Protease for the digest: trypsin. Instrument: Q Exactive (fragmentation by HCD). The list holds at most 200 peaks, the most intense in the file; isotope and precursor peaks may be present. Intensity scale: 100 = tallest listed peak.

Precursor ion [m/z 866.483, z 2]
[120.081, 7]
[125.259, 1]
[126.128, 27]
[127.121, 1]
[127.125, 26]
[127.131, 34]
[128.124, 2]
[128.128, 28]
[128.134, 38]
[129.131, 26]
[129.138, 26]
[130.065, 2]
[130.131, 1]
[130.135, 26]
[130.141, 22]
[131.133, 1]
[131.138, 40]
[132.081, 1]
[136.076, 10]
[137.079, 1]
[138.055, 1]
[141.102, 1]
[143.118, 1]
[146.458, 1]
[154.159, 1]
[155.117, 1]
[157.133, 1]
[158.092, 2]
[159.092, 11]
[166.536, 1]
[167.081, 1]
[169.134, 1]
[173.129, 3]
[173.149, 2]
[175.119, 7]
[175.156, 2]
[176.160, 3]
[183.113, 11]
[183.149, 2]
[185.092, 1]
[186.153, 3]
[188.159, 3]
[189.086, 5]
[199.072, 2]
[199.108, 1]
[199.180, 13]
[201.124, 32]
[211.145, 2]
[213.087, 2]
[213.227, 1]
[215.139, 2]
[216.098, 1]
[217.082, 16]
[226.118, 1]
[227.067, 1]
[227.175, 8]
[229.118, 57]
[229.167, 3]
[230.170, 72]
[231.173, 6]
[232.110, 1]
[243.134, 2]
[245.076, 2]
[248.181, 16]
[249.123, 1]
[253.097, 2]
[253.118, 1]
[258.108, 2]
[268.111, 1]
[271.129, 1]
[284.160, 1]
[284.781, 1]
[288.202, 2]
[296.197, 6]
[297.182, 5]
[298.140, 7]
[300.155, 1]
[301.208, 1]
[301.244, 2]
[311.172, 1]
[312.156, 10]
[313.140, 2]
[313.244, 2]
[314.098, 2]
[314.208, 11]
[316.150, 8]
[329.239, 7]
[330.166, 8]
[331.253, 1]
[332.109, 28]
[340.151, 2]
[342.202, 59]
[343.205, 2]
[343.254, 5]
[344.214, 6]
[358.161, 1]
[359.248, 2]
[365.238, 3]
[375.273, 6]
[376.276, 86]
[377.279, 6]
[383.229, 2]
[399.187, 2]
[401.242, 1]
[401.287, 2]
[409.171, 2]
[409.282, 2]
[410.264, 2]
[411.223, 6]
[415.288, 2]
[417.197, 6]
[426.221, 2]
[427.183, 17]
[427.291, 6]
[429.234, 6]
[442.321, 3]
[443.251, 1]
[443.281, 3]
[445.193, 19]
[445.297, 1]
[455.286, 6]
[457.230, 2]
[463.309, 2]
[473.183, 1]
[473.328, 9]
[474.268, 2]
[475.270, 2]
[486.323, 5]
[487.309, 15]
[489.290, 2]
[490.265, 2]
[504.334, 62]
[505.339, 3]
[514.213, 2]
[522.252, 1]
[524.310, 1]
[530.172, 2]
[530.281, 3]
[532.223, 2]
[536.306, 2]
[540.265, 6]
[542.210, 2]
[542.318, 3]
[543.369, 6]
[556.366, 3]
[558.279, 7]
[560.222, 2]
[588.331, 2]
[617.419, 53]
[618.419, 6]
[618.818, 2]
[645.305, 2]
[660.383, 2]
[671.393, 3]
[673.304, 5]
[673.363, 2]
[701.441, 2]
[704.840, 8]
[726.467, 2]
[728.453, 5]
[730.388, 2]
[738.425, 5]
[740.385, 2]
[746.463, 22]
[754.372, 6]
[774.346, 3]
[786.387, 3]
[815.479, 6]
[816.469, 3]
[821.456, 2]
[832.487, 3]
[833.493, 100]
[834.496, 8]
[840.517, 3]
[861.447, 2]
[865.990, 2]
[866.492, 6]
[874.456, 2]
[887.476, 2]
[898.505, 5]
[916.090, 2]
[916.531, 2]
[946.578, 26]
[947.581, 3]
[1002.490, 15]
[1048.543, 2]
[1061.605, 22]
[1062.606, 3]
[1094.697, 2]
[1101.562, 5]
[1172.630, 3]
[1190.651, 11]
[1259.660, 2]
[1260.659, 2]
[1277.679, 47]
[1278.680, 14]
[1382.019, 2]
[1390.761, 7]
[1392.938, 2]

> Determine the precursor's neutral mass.
1730.951 Da, from (m/z − 1.00728) × 2.

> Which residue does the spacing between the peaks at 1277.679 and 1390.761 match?
Subtraction gives 113.082, which matches the residue mass of leucine or isoleucine (L/I) (113.084).

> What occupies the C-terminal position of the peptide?
K, that is, lysine.

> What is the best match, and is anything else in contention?
LDIISEDISELQK[TMT6plex]
Conf.: confident, 99%

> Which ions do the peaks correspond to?
reporter ion: 126.13
reporter ion: 127.12
reporter ion: 127.13
reporter ion: 127.13
reporter ion: 128.12
reporter ion: 128.13
reporter ion: 128.13
reporter ion: 129.13
reporter ion: 129.14
reporter ion: 130.13
reporter ion: 130.14
reporter ion: 130.14
reporter ion: 131.13
reporter ion: 131.14
int(SE-CO): 189.09
int(SE-H2O): 199.07
int(II-CO): 199.18
a2: 201.12
int(EL-CO): 215.14
int(SE): 217.08
int(ED-H2O): 227.07
int(II): 227.18
b2: 229.12
intact tag: 230.17
intact tag 13C: 231.17
int(EL): 243.13
int(ED): 245.08
int(DIS-H2O): 298.14
int(ISE-H2O): 312.16
int(SED-H2O): 314.10
a3: 314.21
int(DIS): 316.15
int(ISE): 330.17
int(SED): 332.11
int(EDI-H2O): 340.15
b3: 342.20
b3 13C: 343.21
int(EDI): 358.16
y1-NH3: 359.25
y1: 376.28
y1 13C: 377.28
a4: 427.29
int(DIIS): 429.23
int(IISE): 443.25
int(ISED): 445.19
b4: 455.29
y2-H2O: 486.32
y2-NH3: 487.31
y2: 504.33
y2 13C: 505.34
b5-H2O: 524.31
b5: 542.32
y3: 617.42
y3 13C: 618.42
y4-H2O: 728.45
y4: 746.46
b7: 786.39
y5-H2O: 815.48
y5-NH3: 816.47
y5: 833.49
y5 13C: 834.50
y6: 946.58
y6 13C: 947.58
y7: 1061.61
y7 13C: 1062.61
y8-H2O: 1172.63
y8: 1190.65
y9-H2O: 1259.66
y9-NH3: 1260.66
y9: 1277.68
y9 13C: 1278.68
y10: 1390.76